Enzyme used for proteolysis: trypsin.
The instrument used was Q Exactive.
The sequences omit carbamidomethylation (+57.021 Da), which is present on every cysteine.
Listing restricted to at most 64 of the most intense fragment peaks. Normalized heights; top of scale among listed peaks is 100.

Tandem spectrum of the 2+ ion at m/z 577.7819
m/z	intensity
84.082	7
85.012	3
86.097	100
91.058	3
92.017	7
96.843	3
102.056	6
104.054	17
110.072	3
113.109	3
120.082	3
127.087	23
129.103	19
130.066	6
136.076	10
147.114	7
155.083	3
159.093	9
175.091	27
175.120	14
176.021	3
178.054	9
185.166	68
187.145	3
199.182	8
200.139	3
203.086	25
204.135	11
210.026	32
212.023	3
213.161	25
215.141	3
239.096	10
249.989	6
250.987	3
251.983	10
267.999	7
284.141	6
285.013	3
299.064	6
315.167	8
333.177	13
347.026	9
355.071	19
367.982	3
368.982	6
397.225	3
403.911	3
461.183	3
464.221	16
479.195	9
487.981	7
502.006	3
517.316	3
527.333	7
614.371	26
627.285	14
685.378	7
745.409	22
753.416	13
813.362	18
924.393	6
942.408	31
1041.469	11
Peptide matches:
1) IVEWYMEGK: firm, 99%
PTMs: none
Theoretical neutral mass: 1153.5478 Da
Error: +1.3 ppm
Intensity explained: 52%
Bond coverage: 8 of 8
Precursor neutral mass: 1153.549 Da
Residues whose order the peaks leave open: none
Peak annotations:
84.082 → immonium K-NH3
86.097 → immonium L/I
102.056 → immonium E
104.054 → immonium M
129.103 → y1-H2O
136.076 → immonium Y
147.114 → y1
159.093 → immonium W
185.166 → a2
204.135 → y2
213.161 → b2
315.167 → y3-H2O
333.177 → y3
461.183 → int. EWY-H2O
464.221 → y4
479.195 → int. EWY
627.285 → y5
813.362 → y6
924.393 → y7-H2O
942.408 → y7
1041.469 → y8